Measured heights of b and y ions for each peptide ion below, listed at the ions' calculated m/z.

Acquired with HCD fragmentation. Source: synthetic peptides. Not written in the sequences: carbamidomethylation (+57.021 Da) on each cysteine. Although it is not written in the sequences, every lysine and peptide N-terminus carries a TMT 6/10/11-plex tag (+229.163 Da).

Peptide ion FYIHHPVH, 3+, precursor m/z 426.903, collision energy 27
156.077 100 [y(1)]
245.132 33 [y(4)^2]
255.145 11 [y(2)]
313.662 15 [y(5)^2]
352.198 47 [y(3)]
377.239 11 [b(1)]
395.726 12 [b(4)^2]
464.256 39 [b(5)^2]
489.257 14 [y(4)]
512.782 13 [b(6)^2]
540.302 43 [b(2)]
562.316 29 [b(7)^2]
626.316 4 [y(5)]
653.386 68 [b(3)]
790.445 67 [b(4)]
927.504 5 [b(5)]

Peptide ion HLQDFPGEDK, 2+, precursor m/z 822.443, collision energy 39
367.229 100 [b(1)]
376.276 91 [y(1)]
480.313 40 [b(2)]
491.303 18 [y(2)]
608.372 24 [b(3)]
620.345 4 [y(3)]
677.367 8 [y(4)]
723.399 95 [b(4)]
774.419 81 [y(5)]
870.467 24 [b(5)]
921.488 42 [y(6)]
967.520 2 [b(6)]
1036.515 13 [y(7)]
1164.573 7 [y(8)]
1268.611 10 [b(9)]
1277.657 8 [y(9)]

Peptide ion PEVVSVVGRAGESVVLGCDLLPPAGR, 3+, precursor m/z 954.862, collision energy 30
175.119 11 [y(1)]
456.266 16 [b(2)]
497.283 53 [y(5)]
555.334 11 [b(3)]
576.851 11 [b(9)^2]
610.367 5 [y(6)]
654.402 11 [b(4)]
705.401 32 [b(12)^2]
723.451 47 [y(7)]
741.434 5 [b(5)]
748.917 5 [b(13)^2]
798.451 16 [b(14)^2]
840.503 11 [b(6)]
847.986 21 [b(15)^2]
904.528 26 [b(16)^2]
939.571 16 [b(7)]
962.507 5 [y(19)^2]
1012.041 11 [y(20)^2]
1055.530 26 [y(10)]
1061.576 5 [y(21)^2]
1070.567 89 [b(19)^2]
1105.092 16 [y(22)^2]
1127.109 26 [b(20)^2]
1154.626 26 [y(23)^2]
1168.614 16 [y(11)]
1183.651 100 [b(21)^2]
1204.160 21 [y(24)^2]
1267.683 11 [y(12)]
1268.681 11 [y(25)^2]
1344.733 11 [b(25)^2]
1453.783 11 [y(14)]

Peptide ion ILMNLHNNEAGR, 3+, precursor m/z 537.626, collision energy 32
175.119 8 [y(1)]
232.140 2 [y(2)]
303.178 15 [y(3)]
343.254 9 [b(1)]
399.186 45 [y(7)^2]
432.220 8 [y(4)]
455.728 8 [y(8)^2]
456.338 23 [b(2)]
476.286 15 [b(6)^2]
533.307 17 [b(7)^2]
546.263 32 [y(5)]
578.270 2 [y(10)^2]
587.379 28 [b(3)]
590.329 6 [b(8)^2]
634.812 4 [y(11)^2]
654.850 9 [b(9)^2]
660.306 100 [y(6)]
690.369 2 [b(10)^2]
701.422 85 [b(4)]
718.880 4 [b(11)^2]
797.365 38 [y(7)]
814.506 60 [b(5)]
910.449 4 [y(8)]
1024.492 4 [y(9)]

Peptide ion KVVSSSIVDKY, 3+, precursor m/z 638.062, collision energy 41
182.081 5 [y(1)]
294.218 39 [b(1)^2]
343.752 41 [b(2)^2]
393.286 32 [b(3)^2]
436.802 34 [b(4)^2]
480.318 45 [b(5)^2]
523.834 78 [b(6)^2]
539.339 100 [y(2)]
580.376 19 [b(7)^2]
587.428 33 [b(1)]
629.910 5 [b(8)^2]
654.366 43 [y(3)]
686.497 17 [b(2)]
687.424 20 [b(9)^2]
753.434 45 [y(4)]
785.565 16 [b(3)]
866.518 10 [y(5)]
872.597 10 [b(4)]
953.551 12 [y(6)]
959.629 9 [b(5)]
1040.583 11 [y(7)]
1046.661 27 [b(6)]
1127.615 17 [y(8)]
1159.745 9 [b(7)]
1226.683 9 [y(9)]
1258.813 5 [b(8)]
1325.751 7 [y(10)]
1373.840 10 [b(9)]

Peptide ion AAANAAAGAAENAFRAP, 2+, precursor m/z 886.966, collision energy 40
116.071 12 [y(1)]
187.108 9 [y(2)]
301.207 100 [b(1)]
343.209 10 [y(3)]
372.244 95 [b(2)]
443.282 43 [b(3)]
490.277 8 [y(4)]
557.324 79 [b(4)]
561.314 7 [y(5)]
628.362 68 [b(5)]
675.357 39 [y(6)]
699.399 48 [b(6)]
770.436 23 [b(7)]
793.915 13 [b(15)^2]
827.457 24 [b(8)]
875.437 8 [y(8)]
898.494 30 [b(9)]
969.531 17 [b(10)]
1003.496 20 [y(10)]
1074.533 14 [y(11)]
1098.574 7 [b(11)]
1145.570 26 [y(12)]
1216.607 15 [y(13)]
1330.650 16 [y(14)]
1401.687 19 [y(15)]
1472.724 22 [y(16)]

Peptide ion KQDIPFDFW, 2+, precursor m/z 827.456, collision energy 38
205.097 18 [y(1)]
352.166 10 [y(2)]
472.302 43 [b(4)^2]
520.829 20 [b(5)^2]
587.428 10 [b(1)]
594.363 12 [b(6)^2]
651.877 100 [b(7)^2]
715.487 5 [b(2)]
725.411 5 [b(8)^2]
830.514 65 [b(3)]
943.598 15 [b(4)]
1302.746 8 [b(7)]

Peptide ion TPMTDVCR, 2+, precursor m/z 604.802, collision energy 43
175.119 70 [y(1)]
331.218 74 [b(1)]
335.150 13 [y(2)]
434.218 100 [y(3)]
549.245 7 [y(4)]
559.311 16 [b(3)]
650.293 10 [y(5)]
660.359 7 [b(4)]
775.386 56 [b(5)]
781.333 8 [y(6)]
874.454 3 [b(6)]
878.386 42 [y(7)]

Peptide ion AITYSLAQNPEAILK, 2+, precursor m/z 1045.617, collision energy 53
301.207 100 [b(1)]
376.276 18 [y(1)]
414.291 44 [b(2)]
489.360 9 [y(2)]
515.339 34 [b(3)]
602.444 2 [y(3)]
673.481 1 [y(4)]
678.402 14 [b(4)]
765.434 19 [b(5)]
878.518 3 [b(6)]
949.556 3 [b(7)]